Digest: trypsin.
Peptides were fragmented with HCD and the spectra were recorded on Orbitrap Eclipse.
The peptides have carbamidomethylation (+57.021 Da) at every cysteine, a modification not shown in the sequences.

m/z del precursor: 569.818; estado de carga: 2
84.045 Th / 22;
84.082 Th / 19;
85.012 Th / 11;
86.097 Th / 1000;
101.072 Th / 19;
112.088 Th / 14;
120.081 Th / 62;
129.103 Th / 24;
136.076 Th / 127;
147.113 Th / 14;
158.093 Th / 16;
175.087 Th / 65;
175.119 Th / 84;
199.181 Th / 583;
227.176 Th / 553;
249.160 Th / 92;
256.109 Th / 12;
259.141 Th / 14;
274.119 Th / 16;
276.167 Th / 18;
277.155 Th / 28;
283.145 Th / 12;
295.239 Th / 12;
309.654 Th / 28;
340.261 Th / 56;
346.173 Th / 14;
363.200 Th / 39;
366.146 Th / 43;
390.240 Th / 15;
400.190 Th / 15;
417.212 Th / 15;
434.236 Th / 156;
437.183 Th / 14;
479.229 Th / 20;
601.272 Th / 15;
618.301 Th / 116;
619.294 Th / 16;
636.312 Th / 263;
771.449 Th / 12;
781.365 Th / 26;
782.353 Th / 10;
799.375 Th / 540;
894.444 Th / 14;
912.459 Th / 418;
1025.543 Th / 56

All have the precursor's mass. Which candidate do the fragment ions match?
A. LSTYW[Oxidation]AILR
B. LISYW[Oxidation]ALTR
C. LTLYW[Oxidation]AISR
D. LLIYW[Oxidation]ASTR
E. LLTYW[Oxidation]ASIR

Best fit: D

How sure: 0.90
Annotation: immonium L/I = 86.10 | immonium R-NH3 = 112.09 | immonium Y = 136.08 | y1-NH3 = 158.09 | y1 = 175.12 | a2 = 199.18 | b2 = 227.18 | internal IY-CO = 249.16 | y2-NH3 = 259.14 | internal W[Oxidation]A = 274.12 | y2 = 276.17 | internal IY = 277.16 | y5-H2O++ = 309.65 | b3 = 340.26 | y3-NH3 = 346.17 | y3 = 363.20 | internal YW[Oxidation] = 366.15 | internal LIY = 390.24 | y6++ = 400.19 | y4-NH3 = 417.21 | y4 = 434.24 | internal YW[Oxidation]A = 437.18 | internal IYW[Oxidation] = 479.23 | y5-H2O = 618.30 | y5 = 636.31 | y6-H2O = 781.37 | y6-NH3 = 782.35 | y6 = 799.38 | y7-H2O = 894.44 | y7 = 912.46 | y8 = 1025.54